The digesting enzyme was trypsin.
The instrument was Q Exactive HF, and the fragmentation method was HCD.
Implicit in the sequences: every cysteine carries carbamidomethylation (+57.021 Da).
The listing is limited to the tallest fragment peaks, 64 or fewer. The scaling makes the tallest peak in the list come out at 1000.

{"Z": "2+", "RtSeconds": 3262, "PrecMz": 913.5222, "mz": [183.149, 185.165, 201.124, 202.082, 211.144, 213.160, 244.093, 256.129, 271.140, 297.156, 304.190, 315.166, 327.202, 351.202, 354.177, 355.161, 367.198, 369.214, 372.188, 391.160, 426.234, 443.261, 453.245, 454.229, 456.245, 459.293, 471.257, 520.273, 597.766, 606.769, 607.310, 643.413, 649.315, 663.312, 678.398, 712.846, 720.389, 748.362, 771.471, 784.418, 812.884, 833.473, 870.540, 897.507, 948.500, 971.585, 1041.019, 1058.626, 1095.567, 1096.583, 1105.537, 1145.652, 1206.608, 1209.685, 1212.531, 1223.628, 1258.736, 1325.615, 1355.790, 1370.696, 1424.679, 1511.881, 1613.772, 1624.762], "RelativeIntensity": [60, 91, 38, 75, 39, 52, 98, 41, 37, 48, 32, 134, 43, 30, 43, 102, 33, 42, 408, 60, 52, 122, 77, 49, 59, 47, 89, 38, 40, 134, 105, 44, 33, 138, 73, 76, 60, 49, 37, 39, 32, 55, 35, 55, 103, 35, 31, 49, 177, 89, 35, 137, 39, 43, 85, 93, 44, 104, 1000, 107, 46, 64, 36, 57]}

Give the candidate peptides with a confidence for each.
1. NSLGVPISSTVQAIQAIK: confident, 99%

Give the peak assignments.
{"183.149": "int. PI-CO", "201.124": "int. SL", "202.082": "b2", "211.144": "int. PI", "297.156": "b3-H2O", "315.166": "b3", "354.177": "b4-H2O", "355.161": "b4-NH3", "372.188": "b4", "443.261": "a5", "453.245": "b5-H2O", "454.229": "b5-NH3", "459.293": "y4", "471.257": "b5", "643.413": "y6", "678.398": "y13^2+", "771.471": "y7", "870.540": "y8", "971.585": "y9", "1058.626": "y10", "1145.652": "y11", "1258.736": "y12", "1355.790": "y13", "1511.881": "y15"}

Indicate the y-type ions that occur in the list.
y4, y6, y7, y8, y9, y10, y11, y12, y13 and y15.

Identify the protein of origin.
Allophycocyanin beta chain (apcB, Q01952), residues 117 to 134.

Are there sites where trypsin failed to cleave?
None.

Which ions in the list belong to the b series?
b2, b3, b4 and b5.